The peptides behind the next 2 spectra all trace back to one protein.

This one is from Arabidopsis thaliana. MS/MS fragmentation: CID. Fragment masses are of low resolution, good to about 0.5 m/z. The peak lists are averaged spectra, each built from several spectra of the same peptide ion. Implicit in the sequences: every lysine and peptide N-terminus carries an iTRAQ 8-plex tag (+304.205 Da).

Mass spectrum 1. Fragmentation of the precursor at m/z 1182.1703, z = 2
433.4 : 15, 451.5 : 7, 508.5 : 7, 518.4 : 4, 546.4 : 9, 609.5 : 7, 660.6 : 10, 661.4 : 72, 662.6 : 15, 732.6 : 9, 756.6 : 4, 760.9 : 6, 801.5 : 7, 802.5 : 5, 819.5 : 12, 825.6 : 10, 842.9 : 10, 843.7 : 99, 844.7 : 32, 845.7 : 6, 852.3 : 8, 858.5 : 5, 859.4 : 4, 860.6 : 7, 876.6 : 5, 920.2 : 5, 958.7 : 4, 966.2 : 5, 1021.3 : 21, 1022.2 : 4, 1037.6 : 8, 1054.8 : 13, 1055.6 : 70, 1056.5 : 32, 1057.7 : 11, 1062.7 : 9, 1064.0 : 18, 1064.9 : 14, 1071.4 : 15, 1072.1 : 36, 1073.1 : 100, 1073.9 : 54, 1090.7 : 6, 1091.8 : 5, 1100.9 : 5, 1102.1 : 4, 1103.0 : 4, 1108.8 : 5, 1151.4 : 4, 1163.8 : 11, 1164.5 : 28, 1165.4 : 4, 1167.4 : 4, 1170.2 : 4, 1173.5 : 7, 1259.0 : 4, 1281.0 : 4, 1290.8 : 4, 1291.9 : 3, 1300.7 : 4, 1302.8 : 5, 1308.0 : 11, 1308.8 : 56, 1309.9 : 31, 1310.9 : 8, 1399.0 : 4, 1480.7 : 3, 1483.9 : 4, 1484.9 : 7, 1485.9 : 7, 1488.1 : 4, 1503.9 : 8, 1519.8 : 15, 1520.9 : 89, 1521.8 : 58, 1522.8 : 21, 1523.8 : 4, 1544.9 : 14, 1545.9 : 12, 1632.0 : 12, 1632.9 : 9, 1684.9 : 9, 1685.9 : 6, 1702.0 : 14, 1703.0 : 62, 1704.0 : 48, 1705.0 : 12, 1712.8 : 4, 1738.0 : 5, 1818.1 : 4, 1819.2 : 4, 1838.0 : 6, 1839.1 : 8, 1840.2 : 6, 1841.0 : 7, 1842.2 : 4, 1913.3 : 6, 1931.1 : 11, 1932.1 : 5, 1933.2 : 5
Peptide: QLDASGKPDSFTGK
How sure: very high
Ion assignments:
  433.4 b1 or y1-18
  451.5 y1
  508.5 y2
  518.4 a2
  546.4 b2
  609.5 y3
  661.4 b3
  662.6 b3 13C
  732.6 b4
  756.6 y4
  801.5 b5-18
  819.5 b5
  825.6 y5-18
  843.7 y5
  844.7 y5 13C
  858.5 b6-18
  876.6 b6
  966.2 y13^2+
  1037.6 y7-18
  1055.6 y7
  1056.5 y7 13C
  1290.8 b7-18
  1308.8 b7
  1309.9 b7 13C
  1503.9 b9-17
  1520.9 b9
  1521.8 b9 13C
  1544.9 y9
  1545.9 y9 13C
  1632.0 y10
  1632.9 y10 13C
  1703.0 y11
  1704.0 y11 13C
  1738.0 b11-17
  1818.1 y12
  1819.2 y12 13C
  1838.0 b12-18
  1839.1 b12-17
  1840.2 b12-17 13C
  1931.1 y13
  1932.1 y13 13C

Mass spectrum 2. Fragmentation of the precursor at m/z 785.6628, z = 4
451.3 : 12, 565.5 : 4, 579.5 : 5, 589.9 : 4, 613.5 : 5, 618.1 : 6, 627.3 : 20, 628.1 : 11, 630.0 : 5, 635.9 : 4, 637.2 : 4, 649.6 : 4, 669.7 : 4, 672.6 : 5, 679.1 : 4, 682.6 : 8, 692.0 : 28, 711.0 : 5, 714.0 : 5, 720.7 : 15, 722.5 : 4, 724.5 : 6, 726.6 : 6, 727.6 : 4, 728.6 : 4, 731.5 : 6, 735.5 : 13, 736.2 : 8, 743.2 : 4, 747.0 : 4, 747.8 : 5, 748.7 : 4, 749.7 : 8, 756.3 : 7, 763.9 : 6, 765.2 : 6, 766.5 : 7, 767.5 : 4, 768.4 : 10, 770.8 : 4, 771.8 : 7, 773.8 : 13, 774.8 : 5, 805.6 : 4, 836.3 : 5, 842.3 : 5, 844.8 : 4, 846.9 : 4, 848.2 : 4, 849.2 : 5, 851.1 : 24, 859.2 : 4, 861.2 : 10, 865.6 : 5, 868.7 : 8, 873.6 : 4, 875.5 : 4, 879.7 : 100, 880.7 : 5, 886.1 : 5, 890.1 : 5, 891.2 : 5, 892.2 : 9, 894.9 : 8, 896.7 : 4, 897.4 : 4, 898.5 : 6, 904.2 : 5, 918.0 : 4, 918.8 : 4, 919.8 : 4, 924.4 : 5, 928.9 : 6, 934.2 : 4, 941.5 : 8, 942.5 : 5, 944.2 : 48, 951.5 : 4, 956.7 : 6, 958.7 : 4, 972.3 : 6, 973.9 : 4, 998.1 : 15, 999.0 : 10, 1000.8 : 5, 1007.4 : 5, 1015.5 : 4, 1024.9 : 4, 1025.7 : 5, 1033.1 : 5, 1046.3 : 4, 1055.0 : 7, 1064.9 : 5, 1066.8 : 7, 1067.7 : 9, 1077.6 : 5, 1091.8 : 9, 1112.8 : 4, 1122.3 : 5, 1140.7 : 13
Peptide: LTYTLDEIEGPFEVASDGSVNFK
How sure: very high
Ion assignments:
  451.3 y1
  682.6 b3
  692.0 b9^2+
  851.1 y13^2+
  868.7 a5
  879.7 y14^2+
  944.2 y15^2+
  1140.7 b7

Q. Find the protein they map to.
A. Oxygen-evolving enhancer protein 1-1, chloroplastic (PSBO1, P23321).

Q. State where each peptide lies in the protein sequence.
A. LTYTLDEIEGPFEVASDGSVNFK (167-189), QLDASGKPDSFTGK (217-230).

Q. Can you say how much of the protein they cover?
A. 37 of its 332 residues (11%).